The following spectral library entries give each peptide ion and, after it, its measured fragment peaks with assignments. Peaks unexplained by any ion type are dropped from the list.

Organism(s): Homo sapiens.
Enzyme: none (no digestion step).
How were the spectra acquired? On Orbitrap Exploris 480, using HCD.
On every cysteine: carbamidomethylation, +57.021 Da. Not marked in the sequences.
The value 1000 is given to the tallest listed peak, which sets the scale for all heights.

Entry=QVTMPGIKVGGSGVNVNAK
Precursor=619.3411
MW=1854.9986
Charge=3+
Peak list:
129.102 : 1000 "y1-H2O"
130.086 : 49 "y1-NH3"
147.113 : 66 "y1"
155.082 : 120 "int PG"
157.097 : 64 "int VG"
200.140 : 282 "a2"
210.124 : 61 "b2-H2O"
218.150 : 56 "y2"
228.134 : 76 "b2"
268.166 : 87 "int PGI"
311.172 : 70 "b3-H2O"
312.156 : 140 "b3-NH3"
332.194 : 77 "y3"
396.262 : 74 "int PGIK"
442.209 : 53 "b4-H2O"
545.305 : 56 "y5"
565.321 : 79 "y12^2"
596.282 : 54 "b6-H2O"
613.332 : 48 "precursor-H2O^3"
698.900 : 416 "y15^2"
709.376 : 72 "b7-H2O"
814.944 : 62 "y17^2"
845.447 : 56 "y9"
902.471 : 289 "y10"
1001.536 : 172 "y11"
1129.626 : 66 "y12"
Assignment confidence: 99%

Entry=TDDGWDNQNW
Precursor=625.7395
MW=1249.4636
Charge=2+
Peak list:
159.092 : 1000 "imm W"
187.087 : 53 "y1-H2O"
189.089 : 182 "a2"
205.097 : 267 "y1"
217.082 : 284 "b2"
230.077 : 53 "int DN"
243.108 : 98 "int NQ"
302.114 : 166 "y2-NH3"
314.098 : 50 "b3-H2O"
319.140 : 109 "y2"
332.109 : 115 "b3"
358.137 : 99 "int DNQ"
359.136 : 86 "int DGW"
371.120 : 47 "b4-H2O"
389.130 : 109 "b4"
474.162 : 80 "int DDGW"
547.215 : 157 "a5"
557.199 : 55 "b5-H2O"
575.211 : 80 "b5"
659.241 : 79 "y5-NH3"
672.226 : 59 "b6-H2O"
690.237 : 90 "b6"
Assignment confidence: 99%

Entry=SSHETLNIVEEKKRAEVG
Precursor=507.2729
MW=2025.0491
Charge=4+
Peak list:
110.071 : 198 "imm H"
200.140 : 277 "int LN-CO"
201.123 : 104 "int VE-CO"
228.135 : 145 "int LN"
229.118 : 104 "int VE"
312.130 : 106 "b3"
394.246 : 86 "y7^2"
441.173 : 190 "b4"
458.764 : 110 "y8^2"
514.284 : 315 "y9-H2O^2"
523.287 : 391 "y9^2"
524.208 : 212 "b5-H2O"
531.288 : 106 "y5"
542.221 : 455 "b5"
572.820 : 1000 "y10^2"
629.361 : 301 "y11^2"
637.293 : 132 "b6-H2O"
655.304 : 150 "b6"
659.388 : 204 "y6"
677.871 : 148 "y12-NH3^2"
686.386 : 275 "y12^2"
769.347 : 256 "b7"
787.480 : 151 "y7"
916.523 : 164 "y8"
1045.564 : 204 "y9"
1144.627 : 109 "y10"
Assignment confidence: 99%

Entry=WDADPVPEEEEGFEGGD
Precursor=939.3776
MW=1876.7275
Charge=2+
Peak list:
120.081 : 558 "imm F"
134.045 : 569 "y1"
159.091 : 432 "imm W"
169.133 : 332 "int PV-CO"
191.066 : 290 "y2"
197.128 : 219 "int PV"
227.102 : 274 "int PE"
241.082 : 143 "int EE-H2O"
248.088 : 202 "y3"
259.093 : 128 "int EE"
284.126 : 118 "int ADP"
302.113 : 349 "b2"
334.140 : 136 "int EGF"
356.148 : 386 "int PEE"
359.120 : 119 "y4-H2O"
373.150 : 162 "b3"
377.128 : 130 "y4"
485.188 : 468 "int PEEE"
488.177 : 777 "b4"
585.228 : 309 "b5"
614.231 : 364 "int PEEEE"
656.304 : 144 "a6"
684.300 : 1000 "b6"
1176.426 : 160 "y11-H2O"
1194.442 : 819 "y11"
Assignment confidence: 99%

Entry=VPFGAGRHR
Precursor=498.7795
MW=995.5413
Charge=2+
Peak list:
112.087 : 30 "imm R-NH3"
120.081 : 57 "imm F"
169.134 : 125 "a2"
175.119 : 398 "y1"
197.129 : 107 "b2"
217.134 : 109 "int PF-CO"
245.128 : 46 "int PF"
312.178 : 80 "y2"
327.182 : 30 "y6^2"
392.204 : 40 "y7-NH3^2"
400.718 : 75 "y7^2"
440.731 : 332 "y8-NH3^2"
449.244 : 1000 "y8^2"
490.262 : 158 "precursor-NH3^2"
508.275 : 30 "y4-NH3"
579.311 : 22 "y5-NH3"
636.333 : 158 "y6-NH3"
653.358 : 93 "y6"
685.379 : 87 "b7"
783.402 : 177 "y7-NH3"
794.443 : 52 "a8"
800.428 : 148 "y7"
822.438 : 117 "b8"
880.453 : 43 "y8-NH3"
897.481 : 57 "y8"
Assignment confidence: 99%

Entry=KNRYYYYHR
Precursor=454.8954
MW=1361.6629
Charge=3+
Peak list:
110.071 : 279 "imm H"
136.076 : 1000 "imm Y"
175.119 : 624 "y1"
295.154 : 104 "y2-NH3"
312.178 : 302 "y2"
449.222 : 142 "precursor-NH3^3"
475.242 : 512 "y3"
609.278 : 169 "y8-NH3^2"
617.792 : 889 "y8^2"
638.308 : 307 "y4"
708.353 : 108 "b5-NH3"
801.378 : 96 "y5"
964.447 : 104 "y6"
Assignment confidence: 99%